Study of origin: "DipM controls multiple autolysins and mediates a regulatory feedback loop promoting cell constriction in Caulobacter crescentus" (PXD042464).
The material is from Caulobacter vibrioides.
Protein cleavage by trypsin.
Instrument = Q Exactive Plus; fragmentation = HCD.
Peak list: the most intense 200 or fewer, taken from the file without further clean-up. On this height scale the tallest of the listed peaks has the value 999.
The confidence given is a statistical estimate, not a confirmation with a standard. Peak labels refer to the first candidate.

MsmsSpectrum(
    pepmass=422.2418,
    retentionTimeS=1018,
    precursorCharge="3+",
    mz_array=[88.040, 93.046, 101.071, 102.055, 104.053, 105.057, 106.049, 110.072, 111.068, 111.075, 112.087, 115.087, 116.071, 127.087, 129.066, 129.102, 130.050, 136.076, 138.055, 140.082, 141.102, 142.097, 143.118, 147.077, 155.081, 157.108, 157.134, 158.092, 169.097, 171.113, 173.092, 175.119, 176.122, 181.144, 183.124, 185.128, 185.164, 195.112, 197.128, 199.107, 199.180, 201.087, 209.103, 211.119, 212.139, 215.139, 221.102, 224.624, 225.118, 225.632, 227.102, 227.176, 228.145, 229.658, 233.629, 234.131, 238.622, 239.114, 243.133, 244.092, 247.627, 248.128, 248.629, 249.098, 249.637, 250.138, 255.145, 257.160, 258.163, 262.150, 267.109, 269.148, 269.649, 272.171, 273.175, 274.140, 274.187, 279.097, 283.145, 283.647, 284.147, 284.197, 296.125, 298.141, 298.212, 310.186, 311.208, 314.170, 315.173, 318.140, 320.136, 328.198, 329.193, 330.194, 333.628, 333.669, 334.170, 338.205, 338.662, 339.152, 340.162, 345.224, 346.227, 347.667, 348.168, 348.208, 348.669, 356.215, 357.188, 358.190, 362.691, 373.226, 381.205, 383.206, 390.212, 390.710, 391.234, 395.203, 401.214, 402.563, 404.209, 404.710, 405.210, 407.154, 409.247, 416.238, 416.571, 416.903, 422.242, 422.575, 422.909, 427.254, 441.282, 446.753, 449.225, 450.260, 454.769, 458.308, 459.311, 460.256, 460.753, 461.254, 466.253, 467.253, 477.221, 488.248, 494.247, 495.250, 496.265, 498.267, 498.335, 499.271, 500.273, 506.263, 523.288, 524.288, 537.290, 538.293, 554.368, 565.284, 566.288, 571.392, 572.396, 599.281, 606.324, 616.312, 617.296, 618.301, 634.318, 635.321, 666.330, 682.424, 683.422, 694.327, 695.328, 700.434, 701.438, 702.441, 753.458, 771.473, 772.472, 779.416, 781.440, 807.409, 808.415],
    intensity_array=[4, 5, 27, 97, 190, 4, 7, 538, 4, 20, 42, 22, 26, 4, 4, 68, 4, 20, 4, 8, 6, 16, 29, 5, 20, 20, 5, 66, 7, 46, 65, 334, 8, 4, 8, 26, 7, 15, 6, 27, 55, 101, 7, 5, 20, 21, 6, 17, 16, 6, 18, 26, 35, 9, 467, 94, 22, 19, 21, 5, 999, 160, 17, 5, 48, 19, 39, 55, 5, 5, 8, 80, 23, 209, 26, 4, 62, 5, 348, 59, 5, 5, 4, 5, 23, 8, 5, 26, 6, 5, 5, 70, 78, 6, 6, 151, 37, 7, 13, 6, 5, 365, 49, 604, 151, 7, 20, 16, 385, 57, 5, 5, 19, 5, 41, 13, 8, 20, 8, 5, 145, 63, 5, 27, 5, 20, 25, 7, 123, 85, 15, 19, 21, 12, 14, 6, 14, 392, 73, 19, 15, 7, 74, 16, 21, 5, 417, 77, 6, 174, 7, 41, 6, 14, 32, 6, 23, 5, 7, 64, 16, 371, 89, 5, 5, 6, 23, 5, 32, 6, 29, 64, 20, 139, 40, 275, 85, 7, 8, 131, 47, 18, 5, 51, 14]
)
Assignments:
175.12	y1 +R
274.19	y2 +V
345.22	y3 +A
458.31	y4 +I
229.66	y4++
571.39	y5 +L
700.43	y6 +E
771.47	y7 +A
454.77	y8++ +H
228.15	b2 +RA
357.19	b3 +E
494.25	b4 +H
247.63	b4++
565.28	b5 +A
283.15	b5++
694.33	b6 +E
347.67	b6++
807.41	b7 +L
404.21	b7++
496.27	b9++ +IA
157.11	y1-H2O
158.09	y1-NH3
257.16	y2-NH3
328.20	y3-NH3
441.28	y4-NH3
554.37	y5-NH3
682.42	y6-H2O
753.46	y7-H2O
211.12	b2-NH3
340.16	b3-NH3
477.22	b4-NH3
238.62	b4-H2O++
239.11	b4-NH3++
274.14	b5-H2O++
338.66	b6-H2O++
339.15	b6-NH3++
395.20	b7-H2O++
537.29	b10-NH3++
329.19	a3
466.25	a4
666.33	a6
779.42	a7
416.24	precursor-H2O+++
422.24	precursor+++
143.12	internal-AV-CO
157.13	internal-IA-CO
171.11	internal-AV
173.09	internal-AE-CO
185.13	internal-IA
199.18	internal-LI-CO
201.09	internal-AE
209.10	internal-HA
215.14	internal-EL-CO
227.18	internal-LI
243.13	internal-EL
249.10	internal-EH-H2O
267.11	internal-EH
284.20	internal-IAV
298.21	internal-LIA
314.17	internal-AEL
338.21	internal-ELI-H2O
356.22	internal-ELI
427.25	internal-AELI
102.06	immonium E
110.07	immonium H
112.09	immonium R-NH3
111.08	immonium H 13C
176.12	y1 13C
248.13	b4++ 13C
248.63	b4++ 13C2
258.16	y2-NH3 13C
283.65	b5++ 13C
284.15	b5++ 13C2
315.17	internal-AEL 13C
330.19	a3 13C
346.23	y3 13C
348.17	b6++ 13C
348.67	b6++ 13C2
358.19	b3 13C
404.71	b7++ 13C
405.21	b7++ 13C2
416.57	precursor-H2O+++ 13C
416.90	precursor-H2O+++ 13C2
422.58	precursor+++ 13C
422.91	precursor+++ 13C2
459.31	y4 13C
467.25	a4 13C
495.25	b4 13C
566.29	b5 13C
572.40	y5 13C
683.42	y6-H2O 13C
695.33	b6 13C
701.44	y6 13C
702.44	y6 13C2
772.47	y7 13C
808.42	b7 13C
Ranking: {"RAEHAELIAVR": "99%"}
Formula: C54H93N19O16 | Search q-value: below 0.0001 | Protein: Intermediate filament-like cell shape determinant creS (creS, A0A0H3CD98) | Location: 81-91 | Species: Caulobacter vibrioides | Observed mass: 1263.704 Da